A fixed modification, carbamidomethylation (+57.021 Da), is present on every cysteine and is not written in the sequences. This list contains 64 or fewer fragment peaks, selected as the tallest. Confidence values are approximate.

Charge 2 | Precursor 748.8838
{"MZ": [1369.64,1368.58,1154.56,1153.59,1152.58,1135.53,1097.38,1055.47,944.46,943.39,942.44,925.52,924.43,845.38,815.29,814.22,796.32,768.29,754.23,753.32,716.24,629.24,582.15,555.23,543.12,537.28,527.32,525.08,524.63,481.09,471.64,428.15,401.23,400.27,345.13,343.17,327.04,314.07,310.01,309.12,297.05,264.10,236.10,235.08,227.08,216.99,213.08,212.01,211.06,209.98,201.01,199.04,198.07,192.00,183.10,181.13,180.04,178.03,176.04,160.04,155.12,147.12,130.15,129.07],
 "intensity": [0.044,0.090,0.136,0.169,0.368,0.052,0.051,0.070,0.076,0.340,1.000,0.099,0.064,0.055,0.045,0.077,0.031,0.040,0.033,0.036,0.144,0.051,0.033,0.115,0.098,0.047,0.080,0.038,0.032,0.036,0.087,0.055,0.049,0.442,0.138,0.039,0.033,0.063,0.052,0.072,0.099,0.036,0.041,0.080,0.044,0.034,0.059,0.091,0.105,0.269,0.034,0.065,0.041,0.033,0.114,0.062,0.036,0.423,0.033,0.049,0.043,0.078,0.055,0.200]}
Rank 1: KSEPIPESNDGPVK
Estimated confidence: confident
Explained intensity: 60%; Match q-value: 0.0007; Measured neutral mass: 1495.753 Da
Matched peaks:
129.07 → y1-18
147.12 → y1
198.07 → b2-18
199.04 → b2-17
343.17 → y3
345.13 → b3
400.27 → y4
401.23 → y4+i
471.64 → y9(2+)
527.32 → a5
537.28 → b5-18
555.23 → b5
629.24 → y6
716.24 → y7
845.38 → y8
924.43 → y9-18
942.44 → y9
943.39 → y9+i
1055.47 → y10
1097.38 → b10
1135.53 → y11-17
1152.58 → y11
1153.59 → y11+i
1154.56 → b11
1368.58 → y13
1369.64 → y13+i

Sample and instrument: Proteolytic enzyme: trypsin. Peptide fragmentation: HCD. Fragment m/z values are accurate only to about 0.5.